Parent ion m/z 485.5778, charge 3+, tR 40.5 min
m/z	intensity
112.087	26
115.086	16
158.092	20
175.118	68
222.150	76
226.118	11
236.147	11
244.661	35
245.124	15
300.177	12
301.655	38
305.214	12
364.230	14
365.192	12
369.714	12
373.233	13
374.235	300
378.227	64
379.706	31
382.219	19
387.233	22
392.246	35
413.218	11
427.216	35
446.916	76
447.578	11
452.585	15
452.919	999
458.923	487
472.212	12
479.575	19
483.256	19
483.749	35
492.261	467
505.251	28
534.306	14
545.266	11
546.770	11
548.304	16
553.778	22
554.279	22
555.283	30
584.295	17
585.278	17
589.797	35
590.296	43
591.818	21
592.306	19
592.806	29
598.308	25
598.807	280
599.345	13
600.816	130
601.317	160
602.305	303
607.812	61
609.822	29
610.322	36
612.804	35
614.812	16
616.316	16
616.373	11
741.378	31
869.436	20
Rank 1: [+304.2071]-S[+79.9663]PQRPGWSR
Certainty: 0.99
Mods: a TMTpro tag on the N-terminus and phosphorylation on S1
Monoisotopic mass: 1453.7152 Da
Precursor error: -2.5 ppm
Intensity explained: 52%
Bonds covered: 5 of 8
Measured neutral mass: 1453.712 Da
Residues whose order the peaks leave open: P2-Q3, G6-S8
Annotation: 112.087 imm. R-NH3; 158.092 y1-NH3; 175.118 y1; 226.118 internal-PQ; 245.124 y2-NH3; 301.655 y5++; 305.214 cleaved tag; 378.227 b4-H3PO4++; 379.706 y6++; 382.219 internal-PQR; 427.216 b4++; 452.919 p-H3PO4+++; 472.212 b1; 479.575 p-H2O+++; 483.256 y8-H2O++; 483.749 y8-NH3++; 492.261 y8++; 505.251 y4; 548.304 b7-H3PO4++; 584.295 y5-H2O; 585.278 y5-NH3; 591.818 b8-H3PO4++; 599.345 b3-H3PO4; 602.305 y5; 741.378 y6-NH3; 869.436 y7-NH3

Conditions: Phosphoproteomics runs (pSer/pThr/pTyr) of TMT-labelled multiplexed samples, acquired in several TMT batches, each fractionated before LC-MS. Sample conditions: fraction: 1. Proteolytic enzyme: trypsin. Fragmentation: HCD.